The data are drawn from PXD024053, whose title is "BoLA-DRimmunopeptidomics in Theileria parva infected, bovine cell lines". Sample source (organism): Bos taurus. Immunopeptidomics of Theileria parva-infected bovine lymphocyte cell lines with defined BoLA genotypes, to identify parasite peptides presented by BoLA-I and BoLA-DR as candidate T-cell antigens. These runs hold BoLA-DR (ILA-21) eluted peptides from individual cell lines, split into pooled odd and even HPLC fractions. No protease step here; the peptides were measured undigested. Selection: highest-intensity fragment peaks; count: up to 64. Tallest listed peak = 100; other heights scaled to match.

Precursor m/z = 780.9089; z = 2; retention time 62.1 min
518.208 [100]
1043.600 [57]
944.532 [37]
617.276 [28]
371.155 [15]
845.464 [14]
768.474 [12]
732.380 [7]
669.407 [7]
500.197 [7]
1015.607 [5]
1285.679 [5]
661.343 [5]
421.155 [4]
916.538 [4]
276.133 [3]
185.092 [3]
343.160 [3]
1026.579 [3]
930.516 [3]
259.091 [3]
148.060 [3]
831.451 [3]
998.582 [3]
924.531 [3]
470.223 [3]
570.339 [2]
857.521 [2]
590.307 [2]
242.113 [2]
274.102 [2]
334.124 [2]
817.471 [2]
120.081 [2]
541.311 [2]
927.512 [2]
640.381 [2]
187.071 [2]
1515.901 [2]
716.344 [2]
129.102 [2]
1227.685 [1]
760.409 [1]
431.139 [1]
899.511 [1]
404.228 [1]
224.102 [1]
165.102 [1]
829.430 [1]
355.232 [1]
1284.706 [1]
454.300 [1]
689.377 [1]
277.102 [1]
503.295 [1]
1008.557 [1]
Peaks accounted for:
imm. F 120.081
y1 148.060
PS internal 185.092
GE internal 187.071
PSG-H2O internal 224.102
PSG internal 242.113
y2-H2O 259.091
SGE internal 274.102
b2 276.133
y2 277.102
y3 334.124
AALV internal 355.232
PSGE internal 371.155
b3 404.228
y4 421.155
y5-H2O 500.197
y5 518.208
b4 590.307
y6 617.276
b5 661.343
y7 716.344
b6 732.380
a7 817.471
y8 829.430
b7 845.464
a8 916.538
b8-NH3 927.512
b8 944.532
a9 1015.607
b9-NH3 1026.579
b9 1043.600
b11 1227.685
b12 1284.706
y12 1285.679
ID: FQKWAALVVPSGEE
Confidence: confident, 99%
Calculated monoisotopic mass: 1559.7984 Da; Precursor mass error: +3.1 ppm; Bonds covered: 12 of 13